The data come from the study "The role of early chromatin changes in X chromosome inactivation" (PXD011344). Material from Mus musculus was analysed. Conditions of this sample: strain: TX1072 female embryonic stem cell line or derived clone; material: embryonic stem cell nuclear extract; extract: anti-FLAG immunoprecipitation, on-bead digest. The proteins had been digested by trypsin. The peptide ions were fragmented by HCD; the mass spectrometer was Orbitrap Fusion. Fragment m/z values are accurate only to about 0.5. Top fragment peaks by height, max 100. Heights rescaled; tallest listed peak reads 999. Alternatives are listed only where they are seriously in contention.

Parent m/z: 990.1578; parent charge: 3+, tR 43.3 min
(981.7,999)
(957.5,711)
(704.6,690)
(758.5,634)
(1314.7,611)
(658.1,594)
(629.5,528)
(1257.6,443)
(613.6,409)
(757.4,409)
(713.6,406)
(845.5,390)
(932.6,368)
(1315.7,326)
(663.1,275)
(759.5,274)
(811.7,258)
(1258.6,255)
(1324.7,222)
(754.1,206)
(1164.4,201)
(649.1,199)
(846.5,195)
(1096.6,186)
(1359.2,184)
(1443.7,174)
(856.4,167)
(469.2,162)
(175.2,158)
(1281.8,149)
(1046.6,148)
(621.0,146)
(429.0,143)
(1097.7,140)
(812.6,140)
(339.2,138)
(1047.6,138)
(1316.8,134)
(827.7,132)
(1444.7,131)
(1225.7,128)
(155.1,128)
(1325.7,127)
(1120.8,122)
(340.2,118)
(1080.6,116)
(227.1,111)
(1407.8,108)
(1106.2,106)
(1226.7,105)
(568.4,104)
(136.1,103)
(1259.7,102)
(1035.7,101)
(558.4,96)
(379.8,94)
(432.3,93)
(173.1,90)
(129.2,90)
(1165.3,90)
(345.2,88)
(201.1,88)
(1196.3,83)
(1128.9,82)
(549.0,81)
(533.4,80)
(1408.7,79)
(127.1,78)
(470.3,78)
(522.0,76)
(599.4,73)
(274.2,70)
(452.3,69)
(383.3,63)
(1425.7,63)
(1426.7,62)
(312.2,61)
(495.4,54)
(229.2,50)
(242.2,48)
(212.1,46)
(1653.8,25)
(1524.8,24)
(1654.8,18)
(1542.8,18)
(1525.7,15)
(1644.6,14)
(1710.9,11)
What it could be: {"SPGSNSKVPEIEVTVEGPNNSSPQTSAVR isolated at M+1": "55%", "SPGSNSKVPEIEVTVEGPNN(+0.98)SSPQTSAVR": "15%", "SPGSNSKVPEIEVTVEGPN(+0.98)NSSPQTSAVR": "15%", "another sequence or form": "15%"}
Source protein: General transcription factor II-I (Gtf2i, Q9ESZ8)
Organism: Mus musculus
Neutral mass: 2967.452 Da (M+1 peak)
Marked peaks (top candidate): 173.1 [y3(2+)]; 175.2 [y1]; 242.2 [b3]; 274.2 [y2]; 312.2 [b4-NH3]; 345.2 [y3]; 432.3 [y4]; 533.4 [y5]; 549.0 [b11(2+)]; 613.6 [b12(2+)]; 629.5 [y12(2+)]; 658.1 [y13(2+)]; 663.1 [b13(2+)]; 704.6 [b14-H2O(2+)]; 713.6 [b14(2+)]; 754.1 [b15-H2O(2+)]; 757.4 [b8]; 758.5 [y7]; 759.5 [y7 isotope]; 827.7 [b16(2+)]; 845.5 [y8]; 846.5 [y8 isotope]; 856.4 [b17(2+)]; 932.6 [y9]; 1046.6 [y10]; 1096.6 [b11]; 1097.7 [b11 isotope]; 1106.2 [y21(2+)]; 1225.7 [b12]; 1226.7 [b12 isotope]; 1257.6 [y12]; 1258.6 [y12 isotope]; 1314.7 [y13]; 1315.7 [y13 isotope]; 1324.7 [b13]; 1325.7 [b13 isotope]; 1425.7 [b14]; 1443.7 [y14]; 1444.7 [y14 isotope]; 1524.8 [b15]; 1525.7 [b15 isotope]; 1542.8 [y15]; 1653.8 [b16]; 1654.8 [b16 isotope]; 1710.9 [b17]